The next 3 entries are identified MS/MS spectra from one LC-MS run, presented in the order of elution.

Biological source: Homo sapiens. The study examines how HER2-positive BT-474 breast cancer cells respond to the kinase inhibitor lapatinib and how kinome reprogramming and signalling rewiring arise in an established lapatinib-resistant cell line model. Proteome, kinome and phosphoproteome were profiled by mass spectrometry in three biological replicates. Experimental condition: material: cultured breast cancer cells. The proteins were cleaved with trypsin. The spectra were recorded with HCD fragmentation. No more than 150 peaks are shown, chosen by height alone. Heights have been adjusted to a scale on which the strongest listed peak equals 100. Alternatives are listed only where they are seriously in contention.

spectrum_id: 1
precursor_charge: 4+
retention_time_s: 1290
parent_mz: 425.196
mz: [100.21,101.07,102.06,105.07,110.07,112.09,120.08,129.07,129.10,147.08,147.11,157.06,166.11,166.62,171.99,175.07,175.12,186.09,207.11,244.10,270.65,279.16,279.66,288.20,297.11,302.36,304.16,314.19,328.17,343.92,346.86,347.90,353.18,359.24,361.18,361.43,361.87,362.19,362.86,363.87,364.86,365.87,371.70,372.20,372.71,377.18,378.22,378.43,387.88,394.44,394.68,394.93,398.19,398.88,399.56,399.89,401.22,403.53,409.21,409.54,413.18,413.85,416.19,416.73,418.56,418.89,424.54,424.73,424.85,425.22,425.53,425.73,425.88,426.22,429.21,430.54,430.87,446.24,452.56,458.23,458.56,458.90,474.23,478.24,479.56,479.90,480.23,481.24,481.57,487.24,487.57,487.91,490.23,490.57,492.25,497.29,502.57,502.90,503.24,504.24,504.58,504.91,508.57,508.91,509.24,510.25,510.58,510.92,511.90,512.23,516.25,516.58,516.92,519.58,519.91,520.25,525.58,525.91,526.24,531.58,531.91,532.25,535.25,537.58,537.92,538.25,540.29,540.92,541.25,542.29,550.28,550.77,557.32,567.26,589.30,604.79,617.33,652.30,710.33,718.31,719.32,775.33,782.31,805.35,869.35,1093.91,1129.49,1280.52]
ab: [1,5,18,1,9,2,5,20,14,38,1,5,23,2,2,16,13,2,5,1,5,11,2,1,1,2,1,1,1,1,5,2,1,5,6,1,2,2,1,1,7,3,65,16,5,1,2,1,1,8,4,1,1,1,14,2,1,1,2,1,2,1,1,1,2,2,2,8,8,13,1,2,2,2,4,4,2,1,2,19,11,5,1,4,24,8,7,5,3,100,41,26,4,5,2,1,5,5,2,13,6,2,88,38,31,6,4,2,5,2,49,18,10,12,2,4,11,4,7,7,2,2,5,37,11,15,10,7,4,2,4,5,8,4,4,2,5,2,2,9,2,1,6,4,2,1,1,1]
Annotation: 175.12 = y1, 166.11 = y2 2+, 557.32 = y4, 279.16 = y4 2+, 371.70 = y6 2+, 429.21 = y7 2+, 567.26 = y9 2+, 430.54 = y10 3+, 479.56 = y11 3+, 508.57 = y12 3+, 537.58 = y13 3+, 175.07 = b2, 314.19 = y2-NH3, 540.29 = y4-NH3, 270.65 = y4-NH3 2+, 535.25 = y9-CH4SO 2+, 710.33 = y11-NH3 2+, 157.06 = b2-H2O, 244.10 = b3-H2O, 147.08 = a2, 186.09 = internal GQ, 478.24 = internal SSFR, 520.25 = internal SFRE, 101.07 = Q immonium, 102.06 = E immonium, 112.09 = R-NH3 immonium, 120.08 = F immonium, 166.62 = y2 2+ iso1, 279.66 = y4 2+ iso1, 372.20 = y6 2+ iso1, 372.71 = y6 2+ iso2, 430.87 = y10 3+ iso1, 479.90 = y11 3+ iso1, 480.23 = y11 3+ iso2, 508.91 = y12 3+ iso1, 509.24 = y12 3+ iso2, 537.92 = y13 3+ iso1, 538.25 = y13 3+ iso2
Putative peptide: SSSFREM[Oxidation]DGQPERR
How sure: 99%
Could also be: none close
Modifications: oxidation on M7 | Calculated monoisotopic mass: 1696.7587 Da

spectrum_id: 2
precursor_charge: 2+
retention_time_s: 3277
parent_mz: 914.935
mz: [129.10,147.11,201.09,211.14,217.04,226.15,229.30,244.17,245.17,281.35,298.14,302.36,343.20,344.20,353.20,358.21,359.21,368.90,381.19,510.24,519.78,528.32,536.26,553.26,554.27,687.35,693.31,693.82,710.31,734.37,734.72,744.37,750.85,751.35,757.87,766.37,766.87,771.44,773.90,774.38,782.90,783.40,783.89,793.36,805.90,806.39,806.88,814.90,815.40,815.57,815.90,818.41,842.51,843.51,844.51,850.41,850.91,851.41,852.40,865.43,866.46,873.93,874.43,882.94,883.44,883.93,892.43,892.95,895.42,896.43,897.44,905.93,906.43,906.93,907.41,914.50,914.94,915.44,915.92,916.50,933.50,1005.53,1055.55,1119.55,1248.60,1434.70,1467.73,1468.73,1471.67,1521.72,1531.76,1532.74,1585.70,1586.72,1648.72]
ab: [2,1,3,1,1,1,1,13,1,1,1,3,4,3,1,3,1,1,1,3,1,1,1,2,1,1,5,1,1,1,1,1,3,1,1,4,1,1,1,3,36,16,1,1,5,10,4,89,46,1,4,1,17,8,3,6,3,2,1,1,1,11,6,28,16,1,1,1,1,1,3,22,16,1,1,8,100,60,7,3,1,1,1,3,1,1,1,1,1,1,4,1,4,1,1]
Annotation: 147.11 = y1, 244.17 = y2, 358.21 = y3, 528.32 = y5, 1005.53 = y9, 1119.55 = y10, 1248.60 = y11, 1434.70 = y12, 1531.76 = y13, 766.37 = y13 2+, 814.90 = y14 2+, 850.41 = y15 2+, 201.09 = b2, 298.14 = b3, 710.31 = b6, 1471.67 = b13, 1585.70 = b14, 793.36 = b14 2+, 129.10 = y1-H2O, 226.15 = y2-H2O, 1055.55 = y10-CH4SO, 1467.73 = y13-CH4SO, 734.37 = y13-CH4SO 2+, 782.90 = y14-CH4SO 2+, 805.90 = y14-H2O 2+, 806.39 = y14-NH3 2+, 1521.72 = b14-CH4SO, 882.94 = precursor-CH4SO 2+, 905.93 = precursor-H2O 2+, 914.94 = precursor 2+, 381.19 = internal PPW, 510.24 = internal PPWE, 245.17 = y2 iso1, 766.87 = y13 2+ iso1, 783.40 = y14-CH4SO 2+ iso1, 783.89 = y14-CH4SO 2+ iso2, 815.40 = y14 2+ iso1, 815.90 = y14 2+ iso2, 850.91 = y15 2+ iso1, 851.41 = y15 2+ iso2, 883.44 = precursor-CH4SO 2+ iso1, 883.93 = precursor-CH4SO 2+ iso2, 906.43 = precursor-H2O 2+ iso1, 906.93 = precursor-H2O 2+ iso2, 915.44 = precursor 2+ iso1, 1468.73 = y13-CH4SO iso1, 1586.72 = b14 iso1
Putative peptide: EAPPWENSSM[Oxidation]RGLNPK
How sure: 99%
Could also be: none close
Modifications: oxidation on M10 | Calculated monoisotopic mass: 1827.8574 Da

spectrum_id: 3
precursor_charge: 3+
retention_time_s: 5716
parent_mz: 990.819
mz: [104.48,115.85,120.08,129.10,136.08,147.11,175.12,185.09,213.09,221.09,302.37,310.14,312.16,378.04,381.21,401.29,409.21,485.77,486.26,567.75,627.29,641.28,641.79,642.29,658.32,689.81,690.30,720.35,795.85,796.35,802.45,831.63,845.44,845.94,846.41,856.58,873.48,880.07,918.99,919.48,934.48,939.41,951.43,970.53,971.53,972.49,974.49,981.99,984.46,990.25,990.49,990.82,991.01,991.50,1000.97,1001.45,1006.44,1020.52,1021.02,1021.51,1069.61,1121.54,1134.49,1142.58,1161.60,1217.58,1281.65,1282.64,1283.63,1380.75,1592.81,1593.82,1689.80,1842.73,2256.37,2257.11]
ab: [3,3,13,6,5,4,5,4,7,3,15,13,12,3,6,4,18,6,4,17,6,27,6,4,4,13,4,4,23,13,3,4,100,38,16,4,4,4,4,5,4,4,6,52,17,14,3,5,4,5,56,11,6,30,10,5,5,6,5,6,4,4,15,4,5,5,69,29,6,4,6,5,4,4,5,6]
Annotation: 175.12 = y1, 401.29 = y3, 802.45 = y7, 873.48 = y8, 970.53 = y9, 485.77 = y9 2+, 1069.61 = y10, 1380.75 = y13, 1592.81 = y15, 845.44 = y16 2+, 918.99 = y17 2+, 641.28 = b5, 1006.44 = b8, 1134.49 = b9, 567.75 = b9 2+, 689.81 = b11 2+, 795.85 = b13 2+, 1689.80 = b14, 951.43 = b16 2+, 1000.97 = b17 2+, 974.49 = y18-NH3 2+, 990.82 = precursor 3+, 185.09 = internal PD-CO, 213.09 = internal PD, 310.14 = internal PPD, 312.16 = internal PDV, 409.21 = internal PPDV, 120.08 = F immonium, 796.35 = b13 2+ iso1, 845.94 = y16 2+ iso1, 919.48 = y17 2+ iso1, 1593.82 = y15 iso1
Putative peptide: IM[Oxidation]NHEDHLQFPPDVPDVPASAQDLIR
How sure: 99%
Could also be: none close
Modifications: oxidation on M2 | Calculated monoisotopic mass: 2969.4342 Da